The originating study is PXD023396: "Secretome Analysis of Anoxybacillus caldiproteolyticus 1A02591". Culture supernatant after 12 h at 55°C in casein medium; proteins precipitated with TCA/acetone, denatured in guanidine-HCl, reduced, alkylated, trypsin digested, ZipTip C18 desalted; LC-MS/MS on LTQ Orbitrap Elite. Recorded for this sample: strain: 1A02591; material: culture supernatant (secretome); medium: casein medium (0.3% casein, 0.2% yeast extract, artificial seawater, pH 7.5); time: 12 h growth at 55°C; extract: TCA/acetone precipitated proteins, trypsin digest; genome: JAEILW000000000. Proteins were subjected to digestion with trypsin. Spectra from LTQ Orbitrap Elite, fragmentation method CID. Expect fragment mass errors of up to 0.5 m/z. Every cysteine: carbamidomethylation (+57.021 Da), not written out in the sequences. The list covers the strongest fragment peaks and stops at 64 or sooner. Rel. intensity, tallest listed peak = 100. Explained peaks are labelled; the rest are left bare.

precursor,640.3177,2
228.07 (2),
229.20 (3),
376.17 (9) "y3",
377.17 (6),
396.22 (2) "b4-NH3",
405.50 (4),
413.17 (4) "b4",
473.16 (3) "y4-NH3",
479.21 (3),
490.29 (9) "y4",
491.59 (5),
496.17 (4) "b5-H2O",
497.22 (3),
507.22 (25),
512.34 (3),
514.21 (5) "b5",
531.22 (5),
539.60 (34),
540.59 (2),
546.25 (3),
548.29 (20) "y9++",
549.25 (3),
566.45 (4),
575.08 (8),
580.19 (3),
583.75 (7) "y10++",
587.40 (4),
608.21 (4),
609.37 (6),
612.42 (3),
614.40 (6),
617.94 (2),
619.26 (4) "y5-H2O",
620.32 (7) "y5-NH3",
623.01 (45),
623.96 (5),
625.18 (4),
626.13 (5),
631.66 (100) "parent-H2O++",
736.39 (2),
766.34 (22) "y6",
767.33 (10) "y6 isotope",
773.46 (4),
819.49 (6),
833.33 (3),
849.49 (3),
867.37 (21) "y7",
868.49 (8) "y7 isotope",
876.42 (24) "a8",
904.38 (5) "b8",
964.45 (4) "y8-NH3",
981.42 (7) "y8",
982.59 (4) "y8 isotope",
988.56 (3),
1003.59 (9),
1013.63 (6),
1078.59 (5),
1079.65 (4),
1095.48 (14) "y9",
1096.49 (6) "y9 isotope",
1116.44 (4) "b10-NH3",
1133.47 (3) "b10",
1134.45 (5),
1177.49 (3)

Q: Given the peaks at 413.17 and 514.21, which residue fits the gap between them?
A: Gap of 101.04 observed, consistent with residue mass 101.05 for threonine (T).

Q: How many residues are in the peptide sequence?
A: Residue count: 11.

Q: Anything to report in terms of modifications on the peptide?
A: No modifications to list.

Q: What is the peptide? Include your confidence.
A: IANNTEFNTQK
Confidence: very high, 99%